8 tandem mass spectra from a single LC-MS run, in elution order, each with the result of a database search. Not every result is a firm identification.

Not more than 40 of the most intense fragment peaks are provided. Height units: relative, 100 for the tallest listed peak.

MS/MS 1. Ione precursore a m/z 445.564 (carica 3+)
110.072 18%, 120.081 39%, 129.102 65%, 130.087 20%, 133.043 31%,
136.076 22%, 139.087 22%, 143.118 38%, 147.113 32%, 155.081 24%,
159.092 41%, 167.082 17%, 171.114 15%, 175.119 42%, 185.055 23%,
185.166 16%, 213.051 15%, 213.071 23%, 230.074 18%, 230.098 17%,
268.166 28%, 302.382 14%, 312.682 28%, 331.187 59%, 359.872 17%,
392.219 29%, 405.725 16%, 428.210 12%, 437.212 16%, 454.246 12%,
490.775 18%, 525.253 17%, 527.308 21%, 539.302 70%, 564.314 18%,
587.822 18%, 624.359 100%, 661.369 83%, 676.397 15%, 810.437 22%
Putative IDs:
1) C(cam)PPGIWPSHKR, probability 0.99
Formula: C60H91N19O14S; Precursor neutral mass: 1333.670 Da
Peaks accounted for:
y5: 624.359
y9 2+: 539.302
y1: 175.119
immonium W: 159.092
a1: 133.043
y10 3+: 392.219
y5 2+: 312.682
int PGI: 268.166
y6: 810.437
y4: 527.308
immonium H: 110.072
y10 2+: 587.822
y8 2+: 490.775
y9 3+: 359.872
b5: 525.253
a2: 230.098
y6 2+: 405.725
int PGIW: 454.246

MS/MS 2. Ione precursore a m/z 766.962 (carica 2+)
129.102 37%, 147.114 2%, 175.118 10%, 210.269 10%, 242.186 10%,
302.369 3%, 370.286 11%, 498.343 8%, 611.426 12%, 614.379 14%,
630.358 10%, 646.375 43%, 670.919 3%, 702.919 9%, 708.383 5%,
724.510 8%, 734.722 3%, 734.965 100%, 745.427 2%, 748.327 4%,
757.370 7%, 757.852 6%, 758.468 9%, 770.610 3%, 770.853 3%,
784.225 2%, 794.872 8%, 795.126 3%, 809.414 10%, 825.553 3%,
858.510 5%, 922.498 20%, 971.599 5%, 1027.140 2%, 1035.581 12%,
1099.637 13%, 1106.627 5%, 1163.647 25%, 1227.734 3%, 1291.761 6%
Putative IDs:
1) KLKGAILTTM(ox)LATR, probability 0.99
Formula: C67H125N19O19S; Precursor neutral mass: 1531.909 Da
Peaks accounted for:
p-CH4SO 2+: 734.965
y12 2+: 646.375
y11: 1163.647
y8: 922.498
y12-CH4SO 2+: 614.379
y9: 1035.581
b6: 611.426
b3: 370.286
y1: 175.118
b2: 242.186
y7: 809.414
y13 2+: 702.919
b5: 498.343
b7: 724.510
y12: 1291.761
y6: 708.383
y8-CH4SO: 858.510
y10: 1106.627
y13-CH4SO 2+: 670.919
b8: 825.553
y7-CH4SO: 745.427

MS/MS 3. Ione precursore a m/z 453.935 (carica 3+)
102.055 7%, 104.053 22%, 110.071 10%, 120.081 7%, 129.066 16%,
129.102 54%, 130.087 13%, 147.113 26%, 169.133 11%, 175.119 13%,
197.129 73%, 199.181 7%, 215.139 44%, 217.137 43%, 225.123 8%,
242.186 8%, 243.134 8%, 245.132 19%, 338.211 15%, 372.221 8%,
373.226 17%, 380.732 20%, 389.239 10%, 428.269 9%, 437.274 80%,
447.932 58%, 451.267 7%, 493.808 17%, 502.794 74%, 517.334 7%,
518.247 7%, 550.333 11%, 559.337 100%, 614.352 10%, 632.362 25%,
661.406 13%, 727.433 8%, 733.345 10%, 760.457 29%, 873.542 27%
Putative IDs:
1) EILMLKDKLEK, probability 0.95
Formula: C61H110N14O18S; Precursor neutral mass: 1358.783 Da
Peaks accounted for:
y9 2+: 559.337
y7 2+: 437.274
y8 2+: 502.794
p-H2O 3+: 447.932
y1-H2O: 129.102
a2: 215.139
int LM-CO: 217.137
y6: 760.457
y7: 873.542
y1: 147.113
y5: 632.362
immonium M: 104.053
y6 2+: 380.732
int LM: 245.132
y9 3+: 373.226
b3-H2O: 338.211
y1-NH3: 130.087
y9-H2O 2+: 550.333
y3: 389.239
y5-H2O: 614.352
y7-H2O 2+: 428.269
int LK: 242.186
b2-H2O: 225.123
y6-NH3 2+: 372.221
b2: 243.134
y4: 517.334
a1: 102.055

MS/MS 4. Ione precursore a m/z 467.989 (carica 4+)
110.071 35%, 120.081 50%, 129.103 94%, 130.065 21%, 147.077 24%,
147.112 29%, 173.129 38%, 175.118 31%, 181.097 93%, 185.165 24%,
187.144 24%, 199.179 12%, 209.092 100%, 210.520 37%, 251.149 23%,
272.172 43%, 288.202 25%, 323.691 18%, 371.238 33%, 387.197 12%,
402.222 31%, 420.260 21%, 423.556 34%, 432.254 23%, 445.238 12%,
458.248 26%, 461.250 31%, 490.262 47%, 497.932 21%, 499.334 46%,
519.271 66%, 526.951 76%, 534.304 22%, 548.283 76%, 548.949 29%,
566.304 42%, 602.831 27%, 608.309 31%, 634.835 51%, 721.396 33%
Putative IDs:
1) EPSSSLHLEGWM(ox)KVPR, probability 0.99
Formula: C82H129N23O25S; Precursor neutral mass: 1867.927 Da
Peaks accounted for:
b2-H2O: 209.092
y14 3+: 548.283
y13 3+: 519.271
y10 2+: 634.835
y12 3+: 490.262
y4: 499.334
y2: 272.172
y9 2+: 566.304
immonium H: 110.071
y10 3+: 423.556
y3: 371.238
y1: 175.118
y11 3+: 461.250
y10-CH4SO 2+: 602.831
int LH: 251.149
y9-CH4SO 2+: 534.304
y5 2+: 323.691
y7 2+: 445.238

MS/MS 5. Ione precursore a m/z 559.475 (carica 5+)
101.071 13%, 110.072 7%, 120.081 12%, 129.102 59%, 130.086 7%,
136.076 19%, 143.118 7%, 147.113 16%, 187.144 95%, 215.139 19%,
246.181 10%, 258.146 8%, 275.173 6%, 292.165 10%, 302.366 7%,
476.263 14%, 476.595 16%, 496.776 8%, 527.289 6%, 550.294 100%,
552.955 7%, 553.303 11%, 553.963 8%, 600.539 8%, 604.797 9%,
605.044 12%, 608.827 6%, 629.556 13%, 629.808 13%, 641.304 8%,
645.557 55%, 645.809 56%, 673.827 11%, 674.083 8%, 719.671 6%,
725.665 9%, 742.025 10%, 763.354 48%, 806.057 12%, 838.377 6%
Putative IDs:
1) TIYKLEEQLHNEM(ox)QLKDEMEQK, probability 0.55
2) TIYKLEEQLHNEMQLKDEM(ox)EQK, probability 0.35
The site of the modification is ambiguous.
Precursor neutral mass: 2792.339 Da
Peaks accounted for, assuming the first:
a2: 187.144
y1-H2O: 129.102
y18 3+: 763.354
immonium Y: 136.076
b2: 215.139
y1: 147.113
immonium Q: 101.071
y19 3+: 806.057
y17 3+: 725.665
y2-NH3: 258.146
y1-NH3: 130.086
immonium H: 110.072
y13 2+: 838.377
y2: 275.173

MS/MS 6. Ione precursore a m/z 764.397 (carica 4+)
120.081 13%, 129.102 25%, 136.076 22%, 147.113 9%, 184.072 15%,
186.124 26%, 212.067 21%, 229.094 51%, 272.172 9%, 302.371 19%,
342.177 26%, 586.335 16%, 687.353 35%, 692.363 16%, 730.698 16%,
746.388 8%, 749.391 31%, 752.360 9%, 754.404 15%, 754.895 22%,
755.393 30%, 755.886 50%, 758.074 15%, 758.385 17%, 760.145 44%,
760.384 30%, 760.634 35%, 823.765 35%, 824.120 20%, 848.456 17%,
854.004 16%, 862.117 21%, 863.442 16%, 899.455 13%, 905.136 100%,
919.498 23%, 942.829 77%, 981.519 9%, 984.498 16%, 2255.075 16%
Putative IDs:
1) NNIEDVRLFLDSKHPGHYAVYNLSPR, probability 0.99
Formula: C137H208N40O40; Precursor neutral mass: 3053.559 Da
Peaks accounted for:
y23 3+: 905.136
y24 3+: 942.829
b2: 229.094
y13 2+: 755.886
p-NH3 4+: 760.145
y12 2+: 687.353
y21 3+: 823.765
y6: 749.391
b3: 342.177
y8: 919.498
immonium Y: 136.076
b2-NH3: 212.067
y22 3+: 862.117
y7: 848.456
y15 2+: 863.442
y5: 586.335
b23 3+: 899.455
immonium F: 120.081
y2: 272.172

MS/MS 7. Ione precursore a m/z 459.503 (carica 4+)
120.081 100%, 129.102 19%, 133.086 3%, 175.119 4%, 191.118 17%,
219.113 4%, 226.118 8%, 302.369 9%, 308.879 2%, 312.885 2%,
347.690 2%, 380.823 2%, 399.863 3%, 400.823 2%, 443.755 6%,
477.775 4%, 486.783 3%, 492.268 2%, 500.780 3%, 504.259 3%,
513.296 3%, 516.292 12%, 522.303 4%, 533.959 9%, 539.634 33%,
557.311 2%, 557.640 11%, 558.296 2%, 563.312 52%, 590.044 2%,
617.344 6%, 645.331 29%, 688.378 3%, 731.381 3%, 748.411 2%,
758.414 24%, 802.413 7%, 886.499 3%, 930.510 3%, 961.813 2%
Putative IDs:
1) FAFREAINKLENNLR, probability 0.99
Formula: C82H131N25O23; Precursor neutral mass: 1833.983 Da
Peaks accounted for:
immonium F: 120.081
y14 3+: 563.312
y13 3+: 539.634
y5: 645.331
y6: 758.414
a2: 191.118
y4: 516.292
y7 2+: 443.755
b2: 219.113
y1: 175.119
y8 2+: 500.780
int AFRE: 504.259
y8-NH3 2+: 492.268

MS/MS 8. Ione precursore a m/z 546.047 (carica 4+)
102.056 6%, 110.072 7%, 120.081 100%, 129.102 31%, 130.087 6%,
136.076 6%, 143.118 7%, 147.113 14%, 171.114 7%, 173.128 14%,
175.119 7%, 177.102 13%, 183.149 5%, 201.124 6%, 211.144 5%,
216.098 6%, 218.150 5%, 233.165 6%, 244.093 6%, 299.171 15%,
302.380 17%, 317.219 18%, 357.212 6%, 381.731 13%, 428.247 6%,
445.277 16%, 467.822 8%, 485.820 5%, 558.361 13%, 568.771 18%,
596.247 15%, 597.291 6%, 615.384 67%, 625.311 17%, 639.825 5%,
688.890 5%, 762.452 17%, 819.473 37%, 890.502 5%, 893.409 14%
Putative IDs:
1) NETHNPTVKDLIGFGLQVAK, probability 0.99
Formula: C97H157N27O30; Precursor neutral mass: 2180.159 Da
Peaks accounted for:
immonium F: 120.081
y6: 615.384
y8: 819.473
y1-H2O: 129.102
y3: 317.219
b10 2+: 568.771
b11 2+: 625.311
y7: 762.452
y4: 445.277
int GLQ: 299.171
b5: 596.247
y1: 147.113
b8: 893.409
y7 2+: 381.731
y5: 558.361
immonium H: 110.072
int IG: 171.114
int IG-CO: 143.118
b2: 244.093
a2: 216.098
y4-NH3: 428.247
immonium E: 102.056
y2-NH3: 201.124
y1-NH3: 130.087
int KDL: 357.212
y2: 218.150

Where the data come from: The sample is from Homo sapiens. Recorded for this sample: material: cultured breast cancer cells; fraction: 01. Digested with trypsin. Frag. method: HCD.